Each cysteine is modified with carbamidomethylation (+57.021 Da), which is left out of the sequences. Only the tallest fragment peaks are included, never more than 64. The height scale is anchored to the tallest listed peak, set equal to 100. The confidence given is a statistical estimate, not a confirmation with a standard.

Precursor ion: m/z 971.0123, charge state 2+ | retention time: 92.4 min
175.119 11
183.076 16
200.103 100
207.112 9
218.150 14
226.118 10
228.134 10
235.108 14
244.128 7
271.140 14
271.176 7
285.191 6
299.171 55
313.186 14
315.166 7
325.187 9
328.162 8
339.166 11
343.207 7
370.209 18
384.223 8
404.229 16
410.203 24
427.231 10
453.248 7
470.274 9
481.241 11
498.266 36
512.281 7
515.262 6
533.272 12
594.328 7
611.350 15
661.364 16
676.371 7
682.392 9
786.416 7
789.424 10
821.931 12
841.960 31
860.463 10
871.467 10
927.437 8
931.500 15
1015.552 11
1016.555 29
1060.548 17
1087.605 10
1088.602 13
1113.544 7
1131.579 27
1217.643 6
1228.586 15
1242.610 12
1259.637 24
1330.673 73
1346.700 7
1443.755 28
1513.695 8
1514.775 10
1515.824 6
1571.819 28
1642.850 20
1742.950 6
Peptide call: AQVAGAIAQAEAAQKEWAK (high)
Modifications: none | Formula: C85H137N25O27 | Error: -0.8 ppm | Intensity explained: 71% | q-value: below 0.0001 | From protein: Succinate-semialdehyde dehydrogenase (gabD-2, Q5LN84) | Residues: 68-86 | Protein's organism: Ruegeria pomeroyi
Explained peaks: 200.103 -> b2, 1330.673 -> y12, 299.171 -> b3, 498.266 -> b6, 1443.755 -> y13, 1571.819 -> y15, 1131.579 -> y10, 1259.637 -> y11, 410.203 -> b5-NH3, 1642.850 -> y16, 370.209 -> b4, 1060.548 -> y9, 183.076 -> b2-NH3, 661.364 -> y5, 404.229 -> y3, 611.350 -> b7, 931.500 -> y8, 218.150 -> y2, 271.140 -> internal AQA, 313.186 -> internal IAQ, 821.931 -> y16^2+, 533.272 -> y4, 1242.610 -> y11-NH3, 481.241 -> b6-NH3, 427.231 -> b5, 789.424 -> y6, 871.467 -> y17^2+, 860.463 -> y7, 228.134 -> internal QV, 470.274 -> a6, 682.392 -> b8, 384.223 -> internal AIAQ, 594.328 -> b7-NH3, 786.416 -> y15^2+, 271.176 -> a3, 515.262 -> y4-H2O

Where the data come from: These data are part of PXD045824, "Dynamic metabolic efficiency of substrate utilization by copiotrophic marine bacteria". Species in the dataset: Alteromonas macleodii and Ruegeria pomeroyi DSS-3. Recorded for this sample: strain: DSS-3; material: cells; medium: acetate. Digested with trypsin. Spectra were acquired on Orbitrap Fusion.